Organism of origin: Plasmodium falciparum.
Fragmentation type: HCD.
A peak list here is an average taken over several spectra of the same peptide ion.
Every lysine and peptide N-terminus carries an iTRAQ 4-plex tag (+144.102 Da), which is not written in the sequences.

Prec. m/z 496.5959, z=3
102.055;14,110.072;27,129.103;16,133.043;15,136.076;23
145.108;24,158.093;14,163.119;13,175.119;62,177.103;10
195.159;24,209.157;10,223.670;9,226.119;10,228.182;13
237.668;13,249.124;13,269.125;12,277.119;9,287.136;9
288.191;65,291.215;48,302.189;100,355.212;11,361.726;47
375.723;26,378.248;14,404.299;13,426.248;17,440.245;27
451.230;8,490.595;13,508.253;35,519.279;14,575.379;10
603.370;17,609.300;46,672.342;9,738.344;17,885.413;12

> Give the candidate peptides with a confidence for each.
KGEFETGFER
Assignment confidence: near certain

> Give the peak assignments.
[(302.19, "b3++"), (175.12, "y1+"), (609.30, "y5+"), (508.25, "y4+"), (440.25, "b5++"), (375.72, "b4++"), (145.11, "whole tag"), (738.34, "y6+"), (603.37, "b3+"), (519.28, "b7++"), (102.06, "Imm-E"), (158.09, "y1-NH3+"), (249.12, "internal EF-CO"), (490.60, "precursor-H2O+++"), (237.67, "b2++"), (885.41, "y7+"), (209.16, "b1++"), (226.12, "y3++"), (575.38, "a3+"), (277.12, "internal EF"), (287.14, "y2-NH3+"), (451.23, "y3+")]

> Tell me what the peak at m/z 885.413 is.
The peak at m/z 885.413 belongs to y7+, i.e. the last 7 residues (FETGFER), charge 1+.

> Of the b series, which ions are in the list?
b1, b2, b3, b4, b5 and b7.

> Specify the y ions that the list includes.
y1, y3, y4, y5, y6 and y7.